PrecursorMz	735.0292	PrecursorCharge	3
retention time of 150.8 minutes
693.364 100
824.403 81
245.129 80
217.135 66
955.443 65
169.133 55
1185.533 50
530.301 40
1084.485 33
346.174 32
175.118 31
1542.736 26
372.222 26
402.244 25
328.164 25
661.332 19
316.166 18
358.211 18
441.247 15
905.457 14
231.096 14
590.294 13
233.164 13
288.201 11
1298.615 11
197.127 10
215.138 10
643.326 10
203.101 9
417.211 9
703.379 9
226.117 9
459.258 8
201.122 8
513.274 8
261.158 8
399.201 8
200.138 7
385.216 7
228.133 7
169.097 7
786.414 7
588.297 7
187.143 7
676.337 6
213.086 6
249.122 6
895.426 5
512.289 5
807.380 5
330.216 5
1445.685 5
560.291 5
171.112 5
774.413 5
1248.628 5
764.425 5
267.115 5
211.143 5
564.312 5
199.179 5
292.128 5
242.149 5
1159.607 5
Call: LMAPFTPFITEMMYQNLR
ID confidence: 0.99
PTMs: none; Formula: C101H155N23O26S3; Theoretical neutral mass: 2202.0676 Da; Precursor error: -0.8 ppm; Share of listed intensity explained: 84%; Cleavages seen: 15 of 17; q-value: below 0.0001; Residues the ladder does not order: L1-M2, P4-F5
Fragment matches:
175.12 y1
288.20 y2
402.24 y3
530.30 y4
693.36 y5
824.40 y6
955.44 y7
1084.49 y8
1185.53 y9
1298.62 y10
1445.69 y11
1542.74 y12
245.13 b2
316.17 b3
560.29 b5
661.33 b6
905.46 b8
1248.63 b11
385.22 y3-NH3
512.29 y4-H2O
513.27 y4-NH3
676.34 y5-NH3
807.38 y6-NH3
643.33 b6-H2O
217.14 a2
169.10 internal-AP
187.14 internal-IT-CO
197.13 internal-IT-H2O
200.14 internal-NL-CO
203.10 internal-TE-CO
213.09 internal-TE-H2O
215.14 internal-IT
228.13 internal-NL
231.10 internal-TE
233.16 internal-FI-CO
249.12 internal-FT
261.16 internal-FI
292.13 internal-YQ
328.16 internal-PFT-H2O
346.17 internal-PFT
358.21 internal-PFI
417.21 internal-APFT
459.26 internal-TPFI
588.30 internal-PFITE
590.29 internal-PFTPF
703.38 internal-PFTPFI

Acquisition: Taxon: Sparus aurata. Recorded for this sample: material: skin mucus; treatment: hypoxia. The peptides come from proteins digested with trypsin. Spectrometer: Q Exactive.